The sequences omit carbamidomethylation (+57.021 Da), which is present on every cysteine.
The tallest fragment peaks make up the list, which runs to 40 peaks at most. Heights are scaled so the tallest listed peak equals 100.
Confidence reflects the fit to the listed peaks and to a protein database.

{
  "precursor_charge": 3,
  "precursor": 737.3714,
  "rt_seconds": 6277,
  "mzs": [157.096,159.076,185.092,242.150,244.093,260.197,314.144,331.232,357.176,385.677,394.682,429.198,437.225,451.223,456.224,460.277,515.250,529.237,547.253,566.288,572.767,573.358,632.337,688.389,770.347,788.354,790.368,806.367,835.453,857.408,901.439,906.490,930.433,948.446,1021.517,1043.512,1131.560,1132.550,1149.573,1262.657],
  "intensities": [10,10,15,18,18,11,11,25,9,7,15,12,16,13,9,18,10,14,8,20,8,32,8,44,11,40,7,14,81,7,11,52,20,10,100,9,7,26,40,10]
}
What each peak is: {"y2 +LK": 260.197, "y3 +A": 331.232, "y4 +E": 460.277, "y5 +L": 573.358, "y6 +D": 688.389, "y7 +F": 835.453, "y8 +A": 906.490, "y9 +D": 1021.517, "y10 +Q": 1149.573, "y11 +L": 1262.657, "b9": 790.368, "b11 +GT": 948.446, "y10-H2O": 1131.560, "y10-NH3": 1132.550, "y10-H2O^2": 566.288, "b5-H2O": 456.224, "b11-H2O": 930.433, "b12-H2O": 1043.512, "internal PS-CO": 157.096, "internal GT": 159.076, "internal PS": 185.092, "internal LQ": 242.150, "internal QD": 244.093, "internal LQD": 357.176, "internal DLEA": 429.198, "internal PSFGGT": 547.253}
Potential peptides: {"AAPSFGGTTGTLQDAFDLEALK": "99%"}
Elemental formula: C98H152N24O34
Monoisotopic mass: 2209.0903 Da
Explained intensity: 77%
Cleavages seen: 11 of 21
Taxon: Escherichia coli
Cleavage: one end was not made by the enzyme

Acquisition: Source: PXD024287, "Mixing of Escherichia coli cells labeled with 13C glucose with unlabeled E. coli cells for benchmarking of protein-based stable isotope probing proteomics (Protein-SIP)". The biological material was derived from Escherichia coli. Recorded for this sample: strain: K-12; material: cell pellet; medium: M9 minimal medium with glucose. The peptides come from proteins digested with trypsin. Tandem mass spectra were obtained on Q Exactive Plus by means of HCD fragmentation.